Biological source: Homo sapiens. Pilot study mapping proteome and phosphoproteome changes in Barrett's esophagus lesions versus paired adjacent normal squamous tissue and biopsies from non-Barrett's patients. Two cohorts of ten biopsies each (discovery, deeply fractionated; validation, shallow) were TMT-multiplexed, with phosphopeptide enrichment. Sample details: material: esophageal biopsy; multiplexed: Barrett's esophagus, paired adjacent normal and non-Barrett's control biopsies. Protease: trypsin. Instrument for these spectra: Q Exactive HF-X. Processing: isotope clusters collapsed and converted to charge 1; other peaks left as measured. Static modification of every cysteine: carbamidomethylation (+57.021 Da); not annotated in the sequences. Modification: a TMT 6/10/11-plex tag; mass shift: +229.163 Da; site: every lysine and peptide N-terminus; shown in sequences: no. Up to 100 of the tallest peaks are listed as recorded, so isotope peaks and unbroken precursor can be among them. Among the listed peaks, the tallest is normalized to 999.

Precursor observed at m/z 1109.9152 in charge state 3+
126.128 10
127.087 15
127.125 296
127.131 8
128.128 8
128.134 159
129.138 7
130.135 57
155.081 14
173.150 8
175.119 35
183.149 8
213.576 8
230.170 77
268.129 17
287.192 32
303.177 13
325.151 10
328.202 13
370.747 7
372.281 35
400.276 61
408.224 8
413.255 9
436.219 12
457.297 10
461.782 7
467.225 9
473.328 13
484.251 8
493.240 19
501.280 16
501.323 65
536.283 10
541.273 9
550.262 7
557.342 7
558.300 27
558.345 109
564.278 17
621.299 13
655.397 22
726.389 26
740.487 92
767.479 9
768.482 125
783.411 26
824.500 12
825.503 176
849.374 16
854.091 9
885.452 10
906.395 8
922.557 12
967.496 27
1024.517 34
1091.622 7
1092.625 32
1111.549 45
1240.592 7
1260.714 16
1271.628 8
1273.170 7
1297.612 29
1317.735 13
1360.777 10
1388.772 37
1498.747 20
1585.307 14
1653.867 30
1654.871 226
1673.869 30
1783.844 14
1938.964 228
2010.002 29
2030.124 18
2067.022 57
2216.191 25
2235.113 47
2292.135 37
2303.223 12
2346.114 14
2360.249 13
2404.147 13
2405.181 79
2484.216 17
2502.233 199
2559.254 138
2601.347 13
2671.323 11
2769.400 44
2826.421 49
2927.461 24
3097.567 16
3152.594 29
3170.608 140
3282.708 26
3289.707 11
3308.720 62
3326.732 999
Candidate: GLTGPIGPP[+15.9949]GPAGAP[+15.9949]GDKGESGPSGPAGPTGAR (prob. 0.70)
Observed mass: 3326.724 Da
Fragment ions: 175.12 is y1; 303.18 is y3; 501.28 is y5; 558.30 is y6; 726.39 is y8; 783.41 is y9; 967.50 is y11; 484.25 is y11^2; 1024.52 is y12; 1111.55 is y13; 1240.59 is y14; 1297.61 is y15; 1654.87 is y16; 885.45 is y17^2; 287.19 is b1; 400.28 is b2; 501.32 is b3; 558.35 is b4; 655.40 is b5; 768.48 is b6; 825.50 is b7; 922.56 is b8; 1092.63 is b10; 1260.71 is b12; 1317.74 is b13; 1388.77 is b14; 1673.87 is b17; 1273.17 is b24^2; 541.27 is y6-NH3; 1271.63 is y27-H2O^2; 372.28 is a2; 473.33 is a3; 740.49 is a6; 1360.78 is a14; 268.13 is int. GPP[+15.9949]; 325.15 is int. GPP[+15.9949]G; 436.22 is int. PP[+15.9949]GPA; 467.23 is int. P[+15.9949]GPAGA; 493.24 is int. PP[+15.9949]GPAG; 230.17 is cleaved tag; 126.13 is tag reporter; 127.13 is tag reporter; 127.13 is tag reporter; 128.13 is tag reporter; 128.13 is tag reporter; 129.14 is tag reporter; 130.14 is tag reporter